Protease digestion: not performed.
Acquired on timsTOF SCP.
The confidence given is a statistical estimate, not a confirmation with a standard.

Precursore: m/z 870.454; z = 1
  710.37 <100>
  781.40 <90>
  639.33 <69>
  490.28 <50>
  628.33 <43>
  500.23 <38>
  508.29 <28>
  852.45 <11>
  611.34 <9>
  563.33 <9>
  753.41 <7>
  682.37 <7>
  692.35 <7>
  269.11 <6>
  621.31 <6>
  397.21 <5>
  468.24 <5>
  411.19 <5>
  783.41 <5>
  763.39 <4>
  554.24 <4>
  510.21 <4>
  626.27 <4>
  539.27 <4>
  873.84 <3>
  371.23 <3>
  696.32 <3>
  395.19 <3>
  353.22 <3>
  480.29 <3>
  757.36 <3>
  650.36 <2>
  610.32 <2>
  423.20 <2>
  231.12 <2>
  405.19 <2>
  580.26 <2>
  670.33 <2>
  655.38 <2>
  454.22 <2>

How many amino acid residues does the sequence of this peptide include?
Peptide length = 8 residues.

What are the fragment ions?
500.23: y_5
628.33: y_6 +K
371.23: b_3 +LEK
508.29: b_4 +H
639.33: b_5 +M
710.37: b_6 +A
781.40: b_7 +A
490.28: b_4-H2O
692.35: b_6-H2O
480.29: a_4
611.34: a_5
682.37: a_6
753.41: a_7
852.45: precursor-H2O
269.11: int. HM
397.21: int. KHM
411.19: int. HMAA
468.24: int. KHMA

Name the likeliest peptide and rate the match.
LEKHMAAA (0.99)

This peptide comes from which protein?
Ribosome-binding protein 1 (RRBP1, Q9P2E9), residues 1205 to 1212.

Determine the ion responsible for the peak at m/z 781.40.
What appears at m/z 781.40 is b_7, namely the first 7 residues (LEKHMAA), charge 1+.

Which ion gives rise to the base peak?
The signal at m/z 710.37 corresponds to b_6, namely the first 6 residues (LEKHMA), charge 1+.